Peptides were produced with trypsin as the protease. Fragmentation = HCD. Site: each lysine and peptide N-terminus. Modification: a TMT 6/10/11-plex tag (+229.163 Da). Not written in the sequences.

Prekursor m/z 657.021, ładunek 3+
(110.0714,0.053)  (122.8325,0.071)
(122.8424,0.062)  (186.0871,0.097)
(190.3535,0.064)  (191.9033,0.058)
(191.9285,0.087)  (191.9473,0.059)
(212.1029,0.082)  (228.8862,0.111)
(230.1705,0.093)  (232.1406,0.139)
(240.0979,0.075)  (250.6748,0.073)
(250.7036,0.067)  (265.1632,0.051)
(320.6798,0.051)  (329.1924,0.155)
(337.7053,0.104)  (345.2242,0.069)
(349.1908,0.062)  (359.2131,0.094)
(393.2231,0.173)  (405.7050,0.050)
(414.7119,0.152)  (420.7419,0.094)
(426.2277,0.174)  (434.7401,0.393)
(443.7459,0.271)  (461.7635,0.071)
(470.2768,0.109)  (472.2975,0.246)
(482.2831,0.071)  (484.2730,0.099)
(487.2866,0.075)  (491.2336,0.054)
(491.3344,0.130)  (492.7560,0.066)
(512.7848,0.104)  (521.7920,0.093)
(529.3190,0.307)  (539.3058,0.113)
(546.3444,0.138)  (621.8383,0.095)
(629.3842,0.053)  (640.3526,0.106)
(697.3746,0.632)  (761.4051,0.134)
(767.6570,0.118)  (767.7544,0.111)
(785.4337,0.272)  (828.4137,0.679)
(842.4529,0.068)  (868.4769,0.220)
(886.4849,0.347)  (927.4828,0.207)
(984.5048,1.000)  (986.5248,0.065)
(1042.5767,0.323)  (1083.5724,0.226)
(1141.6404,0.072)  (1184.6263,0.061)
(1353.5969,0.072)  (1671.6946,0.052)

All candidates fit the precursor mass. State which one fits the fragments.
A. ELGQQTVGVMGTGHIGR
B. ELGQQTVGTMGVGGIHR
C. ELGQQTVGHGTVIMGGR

ELGQQTVGVMGTGHIGR, choice A. b and y ions matched: 22 for A, 13 for B and 12 for C.

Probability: 99%
Assignments:
232.14 y2
345.22 y3
482.28 y4
539.31 y5
640.35 y6
320.68 y6++
697.37 y7
349.19 y7++
828.41 y8
414.71 y8++
927.48 y9
984.50 y10
492.76 y10++
1083.57 y11
1184.63 y12
359.21 b1
472.30 b2
529.32 b3
785.43 b5
886.48 b6
1042.58 b8
1141.64 b9
405.71 y8-H2O++
868.48 b6-H2O
186.09 int(GQ)
110.07 immonium H
230.17 tag ion